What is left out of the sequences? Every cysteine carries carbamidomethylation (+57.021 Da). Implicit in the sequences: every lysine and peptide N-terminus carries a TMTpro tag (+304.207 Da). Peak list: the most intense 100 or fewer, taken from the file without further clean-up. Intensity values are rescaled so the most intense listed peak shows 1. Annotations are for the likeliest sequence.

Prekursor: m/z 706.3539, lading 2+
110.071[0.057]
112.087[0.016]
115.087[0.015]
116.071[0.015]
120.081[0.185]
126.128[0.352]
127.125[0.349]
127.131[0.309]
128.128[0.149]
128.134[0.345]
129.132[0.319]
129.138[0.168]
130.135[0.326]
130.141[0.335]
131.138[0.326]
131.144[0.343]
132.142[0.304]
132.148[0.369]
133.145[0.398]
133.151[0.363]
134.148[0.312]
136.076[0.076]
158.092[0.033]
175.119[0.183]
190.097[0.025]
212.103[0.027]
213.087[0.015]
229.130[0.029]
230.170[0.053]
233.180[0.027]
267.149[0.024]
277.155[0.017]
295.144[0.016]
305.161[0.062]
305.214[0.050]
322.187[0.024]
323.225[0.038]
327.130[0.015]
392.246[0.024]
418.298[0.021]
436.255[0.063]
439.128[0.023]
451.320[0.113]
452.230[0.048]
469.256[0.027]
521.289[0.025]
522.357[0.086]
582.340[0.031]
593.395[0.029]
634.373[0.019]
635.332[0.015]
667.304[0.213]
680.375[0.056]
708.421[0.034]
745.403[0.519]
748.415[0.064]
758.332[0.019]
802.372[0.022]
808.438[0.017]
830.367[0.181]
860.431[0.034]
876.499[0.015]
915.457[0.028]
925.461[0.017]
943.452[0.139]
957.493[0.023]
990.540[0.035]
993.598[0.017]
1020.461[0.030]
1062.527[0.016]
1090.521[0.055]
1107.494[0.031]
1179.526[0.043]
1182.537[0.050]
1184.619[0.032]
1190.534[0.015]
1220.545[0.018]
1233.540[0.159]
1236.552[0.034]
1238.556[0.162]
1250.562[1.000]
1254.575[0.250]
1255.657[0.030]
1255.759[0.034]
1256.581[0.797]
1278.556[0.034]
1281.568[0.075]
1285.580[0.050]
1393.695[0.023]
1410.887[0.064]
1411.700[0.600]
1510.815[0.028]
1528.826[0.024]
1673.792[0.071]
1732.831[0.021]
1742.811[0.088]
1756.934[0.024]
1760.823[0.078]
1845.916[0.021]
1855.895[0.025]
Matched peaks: 112.09 Imm-R-17, 120.08 Imm-F, 126.13 tag reporter, 127.13 tag reporter, 127.13 tag reporter, 128.13 tag reporter, 128.13 tag reporter, 129.13 tag reporter, 129.14 tag reporter, 130.14 tag reporter, 130.14 tag reporter, 131.14 tag reporter, 131.14 tag reporter, 132.14 tag reporter, 132.15 tag reporter, 133.15 tag reporter, 133.15 tag reporter, 134.15 tag reporter, 136.08 Imm-Y, 158.09 y_1-17, 175.12 y_1, 305.16 y_2-17, 305.21 cleaved tag, 322.19 y_2, 392.25 b_1, 439.13 internal-CDY, 452.23 y_3-17, 469.26 y_3, 582.34 y_4, 667.30 b_3, 745.40 y_5, 802.37 a_4, 830.37 b_4, 860.43 y_6, 915.46 a_5, 943.45 b_5, 1020.46 y_7, 1062.53 a_6, 1090.52 b_6, 1411.70 precursor
Top candidate: SCDYLFFR [high, 99%]
PTMs: only the fixed ones; Chemical formula: C59[13C]7H95N13[15N]2O17S; Precursor mass error: +0.4 ppm; Precursor neutral mass: 1410.693 Da
Likely also present: MPFPVNHGASSEDSLLQDAAK, charge 4, m/z 706.37; its peaks: 451.32 y_1, 522.36 y_2, 593.40 y_3, 680.38 b_3, 708.42 y_4, 876.50 b_5, 990.54 b_6, 1184.62 b_8, 1255.66 b_9, 1673.79 b_13, 1760.82 b_14

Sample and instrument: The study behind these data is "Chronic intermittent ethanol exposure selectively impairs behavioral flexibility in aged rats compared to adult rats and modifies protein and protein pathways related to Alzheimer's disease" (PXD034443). Species: Rattus norvegicus. Recorded for this sample: material: hippocampus; time: young adult (8 weeks old at start); tmt mix: ethanol gavage and water gavage rats; fraction: 7. Proteins were subjected to digestion with trypsin. Data acquired on Q Exactive HF.